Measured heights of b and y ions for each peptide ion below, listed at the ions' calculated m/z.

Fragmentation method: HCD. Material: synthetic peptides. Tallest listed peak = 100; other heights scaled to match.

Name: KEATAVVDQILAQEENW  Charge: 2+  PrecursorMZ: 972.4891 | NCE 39
205.097 78 y1
258.145 22 b2
319.140 49 y2
329.182 40 b3
407.719 8 b8++
430.230 14 b4
471.748 13 b9++
501.267 44 b5
528.290 12 b10++
600.335 100 b6
699.404 55 b7
814.430 33 b8
942.489 69 b9
1055.573 40 b10
1168.657 11 b11

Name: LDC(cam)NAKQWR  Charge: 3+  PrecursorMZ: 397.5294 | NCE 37
175.119 57 y1
229.118 5 b2
309.180 10 y4++
344.698 8 y5++
361.198 61 y2
401.720 9 y6++
481.735 15 y7++
489.257 100 y3
539.248 8 y8++
617.352 87 y4
688.389 84 y5
802.432 73 y6

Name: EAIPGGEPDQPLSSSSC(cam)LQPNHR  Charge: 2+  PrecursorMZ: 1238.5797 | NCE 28
175.119 2 y1
201.087 3 b2
314.171 2 b3
523.274 19 y4
651.332 2 y5
654.309 6 b7
764.416 2 y6
911.929 19 y16++
994.448 3 b10
1081.998 100 y20++
1098.511 3 y9
1138.540 6 y21++
1185.543 5 y10
1272.575 6 y11
1482.712 14 y13
1610.770 5 y14
1822.850 6 y16

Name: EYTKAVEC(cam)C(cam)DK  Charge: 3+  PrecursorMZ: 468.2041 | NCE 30
147.113 58 y1
262.140 22 y2
291.604 4 y4++
422.170 50 y3
505.226 31 y8++
555.750 43 y9++
582.201 95 y4
637.281 4 y10++
711.244 100 y5
810.312 27 y6
881.349 54 y7

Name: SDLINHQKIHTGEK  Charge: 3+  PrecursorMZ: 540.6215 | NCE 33
147.113 22 y1
203.066 53 b2
276.155 5 y2
286.145 8 y5++
316.150 51 b3
333.177 16 y3
342.687 4 y6++
406.735 3 y7++
429.234 4 b4
434.225 36 y4
470.764 3 y8++
525.291 3 b9++
539.294 49 y9++
571.283 43 y5
593.820 6 b10++
596.315 93 y10++
644.344 39 b11++
652.857 96 y11++
672.855 2 b12++
680.336 4 b6
684.367 22 y6
709.399 100 y12++
737.376 10 b13++
766.913 34 y13++
808.395 4 b7
812.462 18 y7
936.490 3 b8
940.521 16 y8
1049.574 2 b9
1077.580 5 y9
1191.623 3 y10

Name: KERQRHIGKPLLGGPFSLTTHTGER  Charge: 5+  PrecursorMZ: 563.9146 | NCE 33
175.119 61 y1
300.148 33 y5++
304.162 17 y2
349.706 10 b5++
350.672 12 y6++
361.183 41 y3
378.560 10 b9+++
401.196 22 y7++
410.911 35 b10+++
415.879 35 y11+++
448.605 23 b11+++
457.738 8 y8++
462.231 81 y4
486.300 29 b12+++
501.254 44 y9++
503.289 14 b8++
524.314 11 b14+++
567.336 100 b9++
574.788 53 y10++
599.290 59 y5
623.315 42 y11++
634.699 16 b17+++
651.826 27 y12++
672.405 59 b11++
680.336 87 y13++
700.337 43 y6
736.878 33 y14++
757.457 29 b13++
785.968 50 b14++
801.385 67 y7
914.469 24 y8
1001.501 25 y9
1148.569 14 y10

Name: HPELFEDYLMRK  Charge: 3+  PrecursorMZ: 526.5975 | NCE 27
147.113 5 y1
217.631 1 y3++
235.119 15 b2
274.173 8 y4++
303.214 3 y2
312.661 1 b5++
355.705 38 y5++
364.162 2 b3
413.218 17 y6++
434.254 34 y3
434.695 2 b7++
477.246 20 b4
477.739 3 y7++
547.338 34 y4
551.273 3 y8++
607.816 6 y9++
624.314 24 b5
672.337 10 y10++
710.402 18 y5
716.340 5 b11++
720.863 100 y11++
753.357 12 b6
825.429 20 y6
868.384 36 b7
954.471 8 y7
1031.447 10 b8
1101.540 3 y8
1214.624 3 y9